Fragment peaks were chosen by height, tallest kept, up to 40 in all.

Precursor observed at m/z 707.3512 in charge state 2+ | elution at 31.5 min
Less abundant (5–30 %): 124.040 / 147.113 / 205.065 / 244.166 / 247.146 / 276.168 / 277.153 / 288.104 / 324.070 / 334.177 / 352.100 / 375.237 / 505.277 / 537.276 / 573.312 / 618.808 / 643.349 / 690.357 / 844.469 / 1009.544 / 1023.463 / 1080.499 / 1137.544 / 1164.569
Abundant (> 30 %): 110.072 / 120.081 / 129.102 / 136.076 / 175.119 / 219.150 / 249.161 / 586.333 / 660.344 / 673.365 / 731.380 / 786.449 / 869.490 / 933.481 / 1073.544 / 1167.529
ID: LYGM(+15.99)M(+15.99)LSPNVTR
Match probability: 0.90
Precursor error: +6.1 ppm
Share of listed intensity explained: 55%
Backbone bonds with an ion: 9 of 11
Protein: glutathione transferase (CFC21_043828, A0A9R1JWY0)
Position in protein: 6-17
Organism: Triticum aestivum
Order not fixed by the main ion series: L1-Y2, P8-N9
Fragment assignments: {"136.076": "Imm-Y", "175.119": "y1", "205.065": "int. GM(+15.99)", "249.161": "a2", "276.168": "y2", "277.153": "b2", "334.177": "b3", "352.100": "int. GM(+15.99)M(+15.99)", "375.237": "y3", "586.333": "y5", "673.365": "y6", "786.449": "y7", "869.490": "y8-CH4SO", "933.481": "y8", "1073.544": "y10-CH4SO", "1137.544": "y10"}

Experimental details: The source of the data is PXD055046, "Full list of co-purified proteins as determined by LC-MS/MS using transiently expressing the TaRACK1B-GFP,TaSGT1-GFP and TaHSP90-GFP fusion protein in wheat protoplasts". Sampled organism(s): Triticum aestivum. GFP-tagged wheat proteins TaRACK1B, TaSGT1 and TaHSP90 were transiently expressed in wheat protoplasts and immunoprecipitated to identify their co-purifying interacting proteins by LC-MS/MS. Each run holds the pull-down of one bait protein. The digesting enzyme was trypsin. These are HCD spectra.